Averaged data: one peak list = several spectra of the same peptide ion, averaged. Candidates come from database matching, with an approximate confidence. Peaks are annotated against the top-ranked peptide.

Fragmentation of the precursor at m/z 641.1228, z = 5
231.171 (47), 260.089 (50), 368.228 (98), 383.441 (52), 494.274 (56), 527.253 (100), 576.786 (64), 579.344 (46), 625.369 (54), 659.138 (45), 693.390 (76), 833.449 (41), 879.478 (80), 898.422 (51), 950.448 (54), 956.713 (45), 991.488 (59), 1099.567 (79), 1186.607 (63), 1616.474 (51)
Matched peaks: y(5) at 579.344; y(6) at 693.390; y(7) at 879.478; b(9) at 991.488
Possible peptides: {"SASDIRDVFINAGIKGEEYDAAWNSFVVK": "60%"}

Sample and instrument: The sample under study is from Escherichia coli. The fragments were produced by HCD.